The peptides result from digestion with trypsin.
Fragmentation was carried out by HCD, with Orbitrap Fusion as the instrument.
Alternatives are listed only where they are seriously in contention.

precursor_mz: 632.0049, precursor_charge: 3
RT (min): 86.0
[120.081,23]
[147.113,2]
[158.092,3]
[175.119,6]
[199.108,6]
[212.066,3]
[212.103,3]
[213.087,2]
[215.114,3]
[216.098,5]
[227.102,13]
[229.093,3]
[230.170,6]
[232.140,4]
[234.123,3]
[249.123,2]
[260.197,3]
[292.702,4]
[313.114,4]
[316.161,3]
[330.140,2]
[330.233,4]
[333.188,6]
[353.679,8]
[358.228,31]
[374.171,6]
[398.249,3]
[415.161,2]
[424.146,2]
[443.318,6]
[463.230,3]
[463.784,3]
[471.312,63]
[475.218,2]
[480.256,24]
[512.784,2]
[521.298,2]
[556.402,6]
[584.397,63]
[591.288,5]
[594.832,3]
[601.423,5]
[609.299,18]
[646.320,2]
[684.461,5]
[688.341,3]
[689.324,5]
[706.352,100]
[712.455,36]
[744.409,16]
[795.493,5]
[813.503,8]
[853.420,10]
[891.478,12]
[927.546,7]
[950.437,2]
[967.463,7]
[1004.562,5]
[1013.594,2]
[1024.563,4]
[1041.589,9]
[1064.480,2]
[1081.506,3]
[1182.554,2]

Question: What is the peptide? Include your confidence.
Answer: (tmt)-QLLQTNNFPEFTGR (confidence 99%)

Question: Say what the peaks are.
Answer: y1 = 175.119, y2 = 232.140, y3 = 333.188, y4 = 480.256, y5 = 609.299, y6 = 706.352, y6 2+ = 353.679, y7 = 853.420, y8 = 967.463, y9 = 1081.506, y10 = 1182.554, b1 = 358.228, b2 = 471.312, b3 = 584.397, b4 = 712.455, b5 = 813.503, b6 = 927.546, b7 = 1041.589, y1-NH3 = 158.092, y2-NH3 = 215.114, y3-NH3 = 316.161, y4-NH3 = 463.230, y5-H2O = 591.288, y6-H2O = 688.341, y6-NH3 = 689.324, y8-NH3 = 950.437, y9-NH3 = 1064.480, b5-H2O = 795.493, b7-NH3 = 1024.563, a1 = 330.233, a2 = 443.318, a3 = 556.402, a4 = 684.461, a7 = 1013.594, int PE-CO = 199.108, int TN = 216.098, int PE = 227.102, int NN = 229.093, int FT = 249.123, int TNN = 330.140, int FPE = 374.171, int PEFT = 475.218, F immonium = 120.081, tag ion = 230.170

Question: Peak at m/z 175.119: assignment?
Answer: The ion y1 gives the peak at m/z 175.119; it corresponds to the last residue (R), charge 1+.

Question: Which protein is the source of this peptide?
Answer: Glutamate synthase [NADH] (Glts, M9NFH8), residues 1706 to 1719 (not unique: other genes encoding it, 1).